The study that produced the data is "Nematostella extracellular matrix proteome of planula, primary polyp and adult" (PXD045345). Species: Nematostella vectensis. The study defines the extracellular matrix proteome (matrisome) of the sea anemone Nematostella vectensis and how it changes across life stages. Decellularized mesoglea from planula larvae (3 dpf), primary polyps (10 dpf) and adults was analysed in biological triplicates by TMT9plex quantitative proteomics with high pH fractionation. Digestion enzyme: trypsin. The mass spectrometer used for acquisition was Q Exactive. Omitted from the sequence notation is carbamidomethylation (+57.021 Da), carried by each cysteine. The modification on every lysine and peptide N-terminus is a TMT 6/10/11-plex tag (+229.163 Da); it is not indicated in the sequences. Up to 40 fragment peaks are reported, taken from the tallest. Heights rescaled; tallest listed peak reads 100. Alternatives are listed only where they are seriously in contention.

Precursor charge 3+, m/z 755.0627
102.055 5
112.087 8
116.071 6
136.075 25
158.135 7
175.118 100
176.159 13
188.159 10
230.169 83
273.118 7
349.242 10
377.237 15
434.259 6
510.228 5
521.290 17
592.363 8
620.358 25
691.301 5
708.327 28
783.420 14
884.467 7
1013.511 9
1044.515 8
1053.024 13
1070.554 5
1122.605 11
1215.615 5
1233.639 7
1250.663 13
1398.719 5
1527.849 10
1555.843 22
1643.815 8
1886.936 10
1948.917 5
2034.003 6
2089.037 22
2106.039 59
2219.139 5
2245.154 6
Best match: FGSVYTEQGKPTGYDR
ID confidence: 99%
PTMs: only the fixed ones | Elemental formula: C96[13C]8H157N23[15N]2O31 | Share of listed intensity explained: 76% | Bonds covered: 11 of 15 | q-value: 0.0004 | Order taken from the database: G9-K10, P11-T12, G13-D15
Peak assignments: 102.055: imm(E); 112.087: imm(R-17); 136.075: imm(Y); 175.118: y1; 230.169: intact tag; 273.118: y2-17; 349.242: a1; 377.237: b1; 434.259: b2; 510.228: y4; 521.290: b3; 592.363: a4; 620.358: b4; 691.301: y6-17; 708.327: y6; 783.420: b5; 884.467: b6; 1013.511: b7; 1122.605: y8; 1233.639: y9-17; 1250.663: y9; 1527.849: a10; 1555.843: b10; 1643.815: y12; 1886.936: y15; 2089.037: b15